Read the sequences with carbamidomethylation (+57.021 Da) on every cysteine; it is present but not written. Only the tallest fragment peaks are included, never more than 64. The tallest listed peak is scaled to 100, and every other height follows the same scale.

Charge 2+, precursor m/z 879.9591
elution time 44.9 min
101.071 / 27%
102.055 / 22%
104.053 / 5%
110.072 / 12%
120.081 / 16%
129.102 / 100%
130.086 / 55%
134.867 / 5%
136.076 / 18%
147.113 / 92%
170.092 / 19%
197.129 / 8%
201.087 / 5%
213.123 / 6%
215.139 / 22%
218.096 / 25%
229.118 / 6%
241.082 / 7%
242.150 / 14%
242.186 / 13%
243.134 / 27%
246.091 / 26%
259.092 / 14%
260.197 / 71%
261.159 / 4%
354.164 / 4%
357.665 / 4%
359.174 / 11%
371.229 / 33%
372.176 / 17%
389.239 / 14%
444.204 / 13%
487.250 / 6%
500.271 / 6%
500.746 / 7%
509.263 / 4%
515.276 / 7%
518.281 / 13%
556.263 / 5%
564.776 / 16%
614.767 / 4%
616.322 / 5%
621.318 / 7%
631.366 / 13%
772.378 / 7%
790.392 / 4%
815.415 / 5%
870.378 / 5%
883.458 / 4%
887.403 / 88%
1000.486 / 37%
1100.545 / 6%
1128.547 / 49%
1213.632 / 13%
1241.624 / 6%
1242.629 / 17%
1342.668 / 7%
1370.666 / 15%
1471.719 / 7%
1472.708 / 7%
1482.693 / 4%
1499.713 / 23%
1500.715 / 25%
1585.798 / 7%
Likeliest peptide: NMIREQDLQLEELK
Chance of being right: 0.99
Calculated mass: 1757.8982 Da | Backbone bonds with an ion: 11 of 13 | From protein: General vesicular transport factor p115 (Uso1, Q9Z1Z0) | Organism: Mus musculus | Neutral mass: 1757.904 Da
Peak annotations:
129.102: y1-H2O+
147.113: y1+
887.403: b7+
260.197: y2+
130.086: y1-NH3+
1128.547: b9+
1000.486: b8+
371.229: y3-H2O+
243.134: int. LE
101.071: Q immonium
246.091: b2+
218.096: a2+
1500.715: b12+ 13C
1499.713: b12+
102.055: E immonium
215.139: int. LE-CO
372.176: int. LEE
564.776: b9++
1370.666: b11+
259.092: int. EE
242.150: int. LQ
389.239: y3+
631.366: y5+
242.186: y2-H2O+
1213.632: a10+
518.281: y4+
444.204: b7++
359.174: b3+
515.276: b4+
772.378: b6+
241.082: int. EE-H2O
1471.719: a12+
1342.668: a11+
621.318: b10++
500.746: b8++
1241.624: b10+
500.271: y4-H2O+
1100.545: a9+
229.118: int. DL
104.053: M immonium
556.263: b9-NH3++
870.378: b7-NH3+
354.164: int. LEE-H2O
1482.693: b12-NH3+

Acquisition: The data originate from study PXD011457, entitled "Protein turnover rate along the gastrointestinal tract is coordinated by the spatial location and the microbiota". Sample origin: Mus musculus. Conditions of this sample: treatment: germ-free. The proteins underwent trypsin digestion. Fragmentation by HCD.